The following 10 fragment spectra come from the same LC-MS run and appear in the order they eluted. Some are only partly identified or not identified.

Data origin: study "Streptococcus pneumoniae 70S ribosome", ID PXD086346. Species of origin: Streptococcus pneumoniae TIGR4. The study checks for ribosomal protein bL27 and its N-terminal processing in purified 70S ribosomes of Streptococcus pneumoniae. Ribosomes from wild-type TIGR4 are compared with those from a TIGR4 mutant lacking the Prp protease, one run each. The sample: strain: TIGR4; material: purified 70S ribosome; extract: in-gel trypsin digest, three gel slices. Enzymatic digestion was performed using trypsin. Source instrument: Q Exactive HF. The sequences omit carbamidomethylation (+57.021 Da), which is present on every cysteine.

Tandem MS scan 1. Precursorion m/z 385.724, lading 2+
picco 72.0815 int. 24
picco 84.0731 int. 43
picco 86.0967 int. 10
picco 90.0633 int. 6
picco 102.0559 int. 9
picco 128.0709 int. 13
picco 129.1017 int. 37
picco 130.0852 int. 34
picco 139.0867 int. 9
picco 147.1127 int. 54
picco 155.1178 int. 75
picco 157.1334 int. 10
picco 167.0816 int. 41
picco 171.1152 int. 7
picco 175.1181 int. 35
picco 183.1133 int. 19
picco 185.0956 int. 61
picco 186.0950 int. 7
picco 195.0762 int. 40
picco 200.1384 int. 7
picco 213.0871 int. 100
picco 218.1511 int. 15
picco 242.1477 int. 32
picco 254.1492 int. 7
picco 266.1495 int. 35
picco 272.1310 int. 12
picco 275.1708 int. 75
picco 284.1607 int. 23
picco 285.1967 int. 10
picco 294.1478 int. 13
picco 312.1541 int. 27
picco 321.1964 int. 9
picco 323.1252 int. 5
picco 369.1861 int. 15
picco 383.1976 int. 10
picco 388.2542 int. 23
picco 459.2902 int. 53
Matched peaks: 72.0815 -> V immonium | 86.0967 -> L/I immonium | 102.0559 -> E immonium | 128.0709 -> a1 | 129.1017 -> y1-18 | 130.0852 -> y1-17 | 147.1127 -> y1 | 185.0956 -> a2 | 195.0762 -> b2-18 | 200.1384 -> y2-18 | 213.0871 -> b2 | 218.1511 -> y2 | 242.1477 -> internal AIG | 275.1708 -> y3 | 284.1607 -> a3 | 294.1478 -> b3-18 | 312.1541 -> b3 | 383.1976 -> b4 | 388.2542 -> y4 | 459.2902 -> y5
Candidate: (+26.02)-EGVAIGAK [probable]

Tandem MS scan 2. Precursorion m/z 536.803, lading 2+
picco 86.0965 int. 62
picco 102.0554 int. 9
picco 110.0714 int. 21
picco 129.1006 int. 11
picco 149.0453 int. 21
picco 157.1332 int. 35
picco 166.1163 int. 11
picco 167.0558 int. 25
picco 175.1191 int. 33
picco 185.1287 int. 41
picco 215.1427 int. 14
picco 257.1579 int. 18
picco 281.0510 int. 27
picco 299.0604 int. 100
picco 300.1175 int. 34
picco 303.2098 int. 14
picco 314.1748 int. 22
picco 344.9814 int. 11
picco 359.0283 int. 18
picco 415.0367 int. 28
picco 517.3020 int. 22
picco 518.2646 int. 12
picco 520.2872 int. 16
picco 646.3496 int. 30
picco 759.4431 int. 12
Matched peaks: 86.0965 -> L/I immonium | 102.0554 -> E immonium | 129.1006 -> y1-18 | 157.1332 -> a2 | 185.1287 -> b2 | 303.2098 -> y2 | 314.1748 -> b3 | 517.3020 -> y4 | 646.3496 -> y5 | 759.4431 -> y6
Candidate: LAEIEVN(+0.98)RK [secure]

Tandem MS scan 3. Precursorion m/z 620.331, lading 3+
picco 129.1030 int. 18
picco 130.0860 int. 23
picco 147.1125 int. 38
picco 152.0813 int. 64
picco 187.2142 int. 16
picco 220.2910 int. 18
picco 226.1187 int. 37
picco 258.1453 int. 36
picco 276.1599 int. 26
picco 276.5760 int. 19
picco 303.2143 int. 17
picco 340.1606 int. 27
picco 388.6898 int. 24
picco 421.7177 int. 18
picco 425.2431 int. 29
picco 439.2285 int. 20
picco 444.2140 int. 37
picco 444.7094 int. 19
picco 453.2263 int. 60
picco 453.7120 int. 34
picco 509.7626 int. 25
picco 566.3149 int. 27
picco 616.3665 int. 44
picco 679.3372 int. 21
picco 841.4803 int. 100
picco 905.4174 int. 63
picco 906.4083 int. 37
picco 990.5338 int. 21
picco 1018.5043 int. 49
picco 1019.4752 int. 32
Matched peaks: 129.1030 -> y1-18 | 130.0860 -> y1-17 | 147.1125 -> y1 | 152.0813 -> a1 | 226.1187 -> internal PQ | 258.1453 -> y2-18 | 276.1599 -> y2 | 340.1606 -> internal PQGG | 388.6898 -> b6(2+) | 444.2140 -> b7-18(2+) | 444.7094 -> b7-17(2+) | 509.7626 -> b8(2+) | 616.3665 -> y6 | 679.3372 -> b12(2+) | 841.4803 -> y8 | 905.4174 -> b7 | 1018.5043 -> b8
Candidate: (+42.01)-HQRPTNELPQGGIIEK [outside chance]

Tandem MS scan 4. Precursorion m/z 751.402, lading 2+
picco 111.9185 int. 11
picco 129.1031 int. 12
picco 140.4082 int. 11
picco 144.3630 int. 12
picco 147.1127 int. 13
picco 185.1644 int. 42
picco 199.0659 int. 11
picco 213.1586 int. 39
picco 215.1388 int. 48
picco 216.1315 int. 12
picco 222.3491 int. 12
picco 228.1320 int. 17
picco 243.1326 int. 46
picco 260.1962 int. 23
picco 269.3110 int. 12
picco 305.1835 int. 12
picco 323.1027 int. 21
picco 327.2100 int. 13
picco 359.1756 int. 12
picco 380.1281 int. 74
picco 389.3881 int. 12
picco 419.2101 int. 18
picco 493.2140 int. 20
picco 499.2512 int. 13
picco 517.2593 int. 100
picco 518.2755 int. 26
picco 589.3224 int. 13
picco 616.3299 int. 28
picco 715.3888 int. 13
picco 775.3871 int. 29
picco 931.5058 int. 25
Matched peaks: 129.1031 -> y1-18 | 147.1127 -> y1 | 215.1388 -> a2 | 216.1315 -> y2-18 | 243.1326 -> b2 | 305.1835 -> y3 | 499.2512 -> y5-18 | 517.2593 -> y5 | 616.3299 -> y6 | 715.3888 -> y7
Candidate: LEVDTDLVVPDASK picked at isotope +1 [probable]

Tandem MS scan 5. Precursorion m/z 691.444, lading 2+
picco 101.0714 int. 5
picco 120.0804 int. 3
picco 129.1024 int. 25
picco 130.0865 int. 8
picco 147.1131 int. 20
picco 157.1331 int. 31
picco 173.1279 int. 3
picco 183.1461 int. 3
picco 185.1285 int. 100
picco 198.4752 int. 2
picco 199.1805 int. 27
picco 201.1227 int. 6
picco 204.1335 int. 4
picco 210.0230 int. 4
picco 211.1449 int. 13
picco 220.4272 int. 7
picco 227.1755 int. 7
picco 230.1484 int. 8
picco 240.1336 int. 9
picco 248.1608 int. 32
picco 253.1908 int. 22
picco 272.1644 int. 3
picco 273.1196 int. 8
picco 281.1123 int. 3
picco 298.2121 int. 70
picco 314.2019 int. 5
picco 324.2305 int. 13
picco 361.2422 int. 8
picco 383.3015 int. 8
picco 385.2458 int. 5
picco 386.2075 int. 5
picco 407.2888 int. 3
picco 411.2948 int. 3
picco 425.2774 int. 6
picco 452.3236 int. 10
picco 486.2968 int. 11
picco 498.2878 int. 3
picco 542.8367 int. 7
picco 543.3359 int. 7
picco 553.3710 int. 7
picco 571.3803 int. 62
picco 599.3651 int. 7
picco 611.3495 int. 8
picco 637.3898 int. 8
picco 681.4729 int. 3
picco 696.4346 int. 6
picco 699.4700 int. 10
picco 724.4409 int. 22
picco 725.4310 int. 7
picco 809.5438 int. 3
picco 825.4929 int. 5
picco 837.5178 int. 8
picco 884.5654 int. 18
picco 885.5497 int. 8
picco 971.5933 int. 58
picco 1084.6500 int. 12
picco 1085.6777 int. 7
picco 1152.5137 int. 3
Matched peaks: 101.0714 -> Q immonium | 129.1024 -> y1-18 | 130.0865 -> y1-17 | 147.1131 -> y1 | 157.1331 -> a2 | 173.1279 -> internal IS-28 | 185.1285 -> b2 | 199.1805 -> internal LI-28 | 201.1227 -> internal IS | 211.1449 -> internal PL | 227.1755 -> internal LI | 230.1484 -> y2-18 | 248.1608 -> y2 | 273.1196 -> internal SGQ | 298.2121 -> b3 | 324.2305 -> internal PLI | 361.2422 -> y3 | 383.3015 -> a4 | 385.2458 -> internal ALIS | 411.2948 -> b4 | 425.2774 -> internal PLIT | 452.3236 -> internal KPLI | 486.2968 -> y9(2+) | 542.8367 -> y10(2+) | 543.3359 -> y10(2+) isotope | 553.3710 -> y5-18 | 571.3803 -> y5 | 681.4729 -> y6-18 | 699.4700 -> y6 | 884.5654 -> y8 | 971.5933 -> y9
Candidate: LALISGQKPLITK [secure]

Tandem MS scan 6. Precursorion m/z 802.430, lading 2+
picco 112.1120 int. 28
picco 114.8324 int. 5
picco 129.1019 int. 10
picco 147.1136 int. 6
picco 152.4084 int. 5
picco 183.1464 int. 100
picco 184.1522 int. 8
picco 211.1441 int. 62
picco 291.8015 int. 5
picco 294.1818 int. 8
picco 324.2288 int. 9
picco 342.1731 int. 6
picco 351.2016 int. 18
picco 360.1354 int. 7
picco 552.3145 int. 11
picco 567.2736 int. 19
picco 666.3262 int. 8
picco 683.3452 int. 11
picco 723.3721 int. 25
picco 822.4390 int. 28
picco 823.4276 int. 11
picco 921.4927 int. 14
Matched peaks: 129.1019 -> y1-18 | 147.1136 -> y1 | 183.1464 -> a2 | 184.1522 -> a2 isotope | 211.1441 -> b2 | 294.1818 -> y2 | 324.2288 -> b3 | 351.2016 -> y3 | 360.1354 -> internal NNM | 552.3145 -> b5 | 567.2736 -> y5 | 666.3262 -> b6-17 | 683.3452 -> b6 | 723.3721 -> y7 | 822.4390 -> y8 | 921.4927 -> y9
Candidate: (+26.02)-ALLNNMVVGVSEGFK [probable]

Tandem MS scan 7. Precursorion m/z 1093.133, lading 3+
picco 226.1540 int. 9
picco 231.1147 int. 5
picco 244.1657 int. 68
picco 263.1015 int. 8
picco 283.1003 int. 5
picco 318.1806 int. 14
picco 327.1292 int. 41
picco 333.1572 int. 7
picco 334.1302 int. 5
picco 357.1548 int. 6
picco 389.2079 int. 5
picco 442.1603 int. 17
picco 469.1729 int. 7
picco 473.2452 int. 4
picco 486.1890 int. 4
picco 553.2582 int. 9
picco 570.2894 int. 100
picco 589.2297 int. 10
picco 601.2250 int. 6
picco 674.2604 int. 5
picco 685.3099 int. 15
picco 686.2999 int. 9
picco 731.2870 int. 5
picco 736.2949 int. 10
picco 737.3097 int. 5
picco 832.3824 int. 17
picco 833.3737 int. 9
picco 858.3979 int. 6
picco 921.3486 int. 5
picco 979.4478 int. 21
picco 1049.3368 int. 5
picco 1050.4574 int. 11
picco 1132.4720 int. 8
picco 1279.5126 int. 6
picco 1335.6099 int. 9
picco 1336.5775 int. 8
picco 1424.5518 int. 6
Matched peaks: 226.1540 -> y2-18 | 244.1657 -> y2 | 263.1015 -> internal FD | 318.1806 -> b3 | 327.1292 -> internal DPN | 333.1572 -> internal NAF | 357.1548 -> internal GNNA | 442.1603 -> internal DPND | 553.2582 -> y5-17 | 570.2894 -> y5 | 685.3099 -> y6 | 832.3824 -> y7 | 858.3979 -> b9 | 979.4478 -> y8 | 1132.4720 -> b11 | 1279.5126 -> b12 | 1335.6099 -> y12
Candidate: FGIAGSGMHCNM(+15.99)SLFDAEGNNAFFDPNDPK picked at isotope +1 [favoured]; FGIAGSGM(+15.99)HCNMSLFDAEGNNAFFDPNDPK picked at isotope +1 [outside chance]

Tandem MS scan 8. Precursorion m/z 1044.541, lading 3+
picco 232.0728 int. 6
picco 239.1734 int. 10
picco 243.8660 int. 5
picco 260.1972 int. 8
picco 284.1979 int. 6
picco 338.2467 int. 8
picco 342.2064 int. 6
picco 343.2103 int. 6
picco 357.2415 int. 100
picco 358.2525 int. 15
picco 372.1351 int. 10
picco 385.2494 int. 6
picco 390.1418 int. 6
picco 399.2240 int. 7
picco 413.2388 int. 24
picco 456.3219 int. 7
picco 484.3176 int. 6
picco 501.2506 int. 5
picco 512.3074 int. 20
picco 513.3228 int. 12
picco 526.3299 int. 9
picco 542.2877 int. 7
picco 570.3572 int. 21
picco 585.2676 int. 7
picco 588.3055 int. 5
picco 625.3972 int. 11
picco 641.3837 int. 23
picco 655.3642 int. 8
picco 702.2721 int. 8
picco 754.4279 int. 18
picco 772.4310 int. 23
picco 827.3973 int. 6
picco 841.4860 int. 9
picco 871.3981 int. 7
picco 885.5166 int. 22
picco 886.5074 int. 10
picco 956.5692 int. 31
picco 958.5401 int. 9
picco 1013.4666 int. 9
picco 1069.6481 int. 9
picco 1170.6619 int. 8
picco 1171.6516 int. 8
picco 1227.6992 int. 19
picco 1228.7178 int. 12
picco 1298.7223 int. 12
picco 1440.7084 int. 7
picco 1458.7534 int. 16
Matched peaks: 260.1972 -> y2 | 284.1979 -> b3 | 390.1418 -> internal CAGT | 399.2240 -> internal VAEV | 413.2388 -> b4 | 456.3219 -> y4 | 512.3074 -> b5 | 570.3572 -> y6 | 625.3972 -> b6 | 754.4279 -> b7 | 772.4310 -> y8 | 885.5166 -> y9 | 956.5692 -> y10 | 1069.6481 -> y11 | 1227.6992 -> y13 | 1458.7534 -> y15
Candidate: LVAEVLESN(+0.98)GSSSQASICAGTLALMAGGVPIK [uncertain]; LVAEVLESNGSSSQASICAGTLALMAGGVPIK picked at isotope +1 [uncertain]

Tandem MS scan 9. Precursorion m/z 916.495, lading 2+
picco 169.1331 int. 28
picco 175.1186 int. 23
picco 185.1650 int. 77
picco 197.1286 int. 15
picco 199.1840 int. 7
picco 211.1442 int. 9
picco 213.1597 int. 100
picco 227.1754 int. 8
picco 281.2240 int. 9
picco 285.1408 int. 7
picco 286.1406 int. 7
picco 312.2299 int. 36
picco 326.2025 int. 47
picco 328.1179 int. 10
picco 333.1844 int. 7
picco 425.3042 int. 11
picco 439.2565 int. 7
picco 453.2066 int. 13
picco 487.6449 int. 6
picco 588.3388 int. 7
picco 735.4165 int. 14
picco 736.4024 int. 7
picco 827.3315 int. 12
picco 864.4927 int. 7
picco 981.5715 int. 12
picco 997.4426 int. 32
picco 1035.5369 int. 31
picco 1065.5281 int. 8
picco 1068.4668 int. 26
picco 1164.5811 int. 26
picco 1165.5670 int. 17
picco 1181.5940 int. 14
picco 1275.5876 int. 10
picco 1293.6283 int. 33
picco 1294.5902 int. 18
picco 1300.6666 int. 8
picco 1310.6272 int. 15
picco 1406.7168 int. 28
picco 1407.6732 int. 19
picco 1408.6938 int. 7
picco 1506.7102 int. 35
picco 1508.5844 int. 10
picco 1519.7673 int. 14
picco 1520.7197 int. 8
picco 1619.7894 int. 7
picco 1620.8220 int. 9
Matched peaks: 175.1186 -> y1 | 185.1650 -> a2 | 213.1597 -> b2 | 312.2299 -> b3 | 333.1844 -> y3 | 425.3042 -> b4 | 588.3388 -> y6 | 735.4165 -> y7 | 1165.5670 -> y11 | 1294.5902 -> y12 | 1407.6732 -> y13
Candidate: VLVILEEGN(+0.98)EFAALSAR [outside chance]

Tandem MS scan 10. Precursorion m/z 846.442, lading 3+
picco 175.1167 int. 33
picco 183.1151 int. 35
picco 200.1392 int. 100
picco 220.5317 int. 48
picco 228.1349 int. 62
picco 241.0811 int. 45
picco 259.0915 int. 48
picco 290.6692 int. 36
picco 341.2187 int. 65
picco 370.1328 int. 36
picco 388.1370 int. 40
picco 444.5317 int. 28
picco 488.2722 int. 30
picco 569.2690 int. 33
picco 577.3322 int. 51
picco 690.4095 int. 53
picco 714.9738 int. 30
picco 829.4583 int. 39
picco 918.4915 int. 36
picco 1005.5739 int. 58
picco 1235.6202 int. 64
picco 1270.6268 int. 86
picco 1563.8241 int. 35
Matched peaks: 175.1167 -> y1 | 241.0811 -> b2-18 | 259.0915 -> b2 | 388.1370 -> b3 | 577.3322 -> y5 | 690.4095 -> y6 | 918.4915 -> y16-18(2+) | 1005.5739 -> y9
Candidate: EEEVPVYKDLVTESDILTTLSR picked at isotope +1 [probable]